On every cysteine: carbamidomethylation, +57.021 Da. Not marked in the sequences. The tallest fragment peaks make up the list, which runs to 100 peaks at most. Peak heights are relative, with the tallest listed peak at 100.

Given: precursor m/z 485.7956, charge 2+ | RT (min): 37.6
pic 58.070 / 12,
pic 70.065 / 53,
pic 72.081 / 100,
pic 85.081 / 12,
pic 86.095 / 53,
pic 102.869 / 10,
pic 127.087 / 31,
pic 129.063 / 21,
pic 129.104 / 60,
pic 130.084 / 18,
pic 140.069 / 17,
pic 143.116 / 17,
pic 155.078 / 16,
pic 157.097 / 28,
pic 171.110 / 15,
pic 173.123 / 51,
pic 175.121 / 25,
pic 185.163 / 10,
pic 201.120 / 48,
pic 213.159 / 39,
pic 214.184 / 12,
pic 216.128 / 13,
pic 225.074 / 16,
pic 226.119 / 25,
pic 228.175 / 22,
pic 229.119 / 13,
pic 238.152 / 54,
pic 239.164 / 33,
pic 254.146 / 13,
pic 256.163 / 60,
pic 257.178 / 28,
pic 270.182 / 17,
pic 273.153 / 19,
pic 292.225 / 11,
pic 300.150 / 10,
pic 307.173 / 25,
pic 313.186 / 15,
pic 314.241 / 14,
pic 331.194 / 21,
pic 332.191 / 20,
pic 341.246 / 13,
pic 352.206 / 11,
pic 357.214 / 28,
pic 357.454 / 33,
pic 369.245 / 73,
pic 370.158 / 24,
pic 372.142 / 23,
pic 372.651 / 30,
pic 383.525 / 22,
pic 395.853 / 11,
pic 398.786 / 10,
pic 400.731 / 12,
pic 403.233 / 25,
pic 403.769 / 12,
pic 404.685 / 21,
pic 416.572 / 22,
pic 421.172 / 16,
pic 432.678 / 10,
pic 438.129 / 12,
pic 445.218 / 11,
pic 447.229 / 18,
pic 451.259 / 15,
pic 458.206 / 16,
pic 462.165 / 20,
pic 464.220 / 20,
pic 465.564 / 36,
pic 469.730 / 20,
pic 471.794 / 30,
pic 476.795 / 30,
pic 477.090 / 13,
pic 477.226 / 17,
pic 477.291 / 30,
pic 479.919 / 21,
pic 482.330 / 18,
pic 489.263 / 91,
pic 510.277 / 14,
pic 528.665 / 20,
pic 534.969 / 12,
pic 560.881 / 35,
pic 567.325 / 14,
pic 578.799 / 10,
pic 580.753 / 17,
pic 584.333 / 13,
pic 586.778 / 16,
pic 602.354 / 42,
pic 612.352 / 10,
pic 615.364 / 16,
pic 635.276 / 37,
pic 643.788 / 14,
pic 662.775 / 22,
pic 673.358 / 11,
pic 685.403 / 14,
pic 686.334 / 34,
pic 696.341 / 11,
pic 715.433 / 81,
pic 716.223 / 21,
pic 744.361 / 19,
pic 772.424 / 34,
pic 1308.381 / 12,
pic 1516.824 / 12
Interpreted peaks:
72.08 → imm. V
489.26 → y5
715.43 → y7
369.25 → b3
129.10 → a1
256.16 → b2
238.15 → b2-H2O
86.10 → imm. L/I
70.07 → imm. P
602.35 → y6
477.29 → prec-NH3++
476.80 → prec-H2O++
157.10 → b1
228.18 → a2
331.19 → y3
482.33 → b4
130.08 → y1-NH3
313.19 → y3-H2O
341.25 → a3
584.33 → y6-H2O
Proposed peptides: {"[Formyl]-KVIISAPSK": 0.55, "K[Formyl]VIISAPSK": 0.30}
These differ only in where the modification sits.
Neutral mass: 969.577 Da

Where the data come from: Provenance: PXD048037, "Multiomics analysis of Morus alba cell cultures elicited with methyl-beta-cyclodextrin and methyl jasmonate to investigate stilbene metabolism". The biological source of the sample is Morus alba. Sample details: material: suspension culture cells; extract: total protein, phenol extraction, tryptic digest. Enzyme: trypsin. Fragmentation by CID; spectra measured on 6550 iFunnel Q-TOF LC/MS.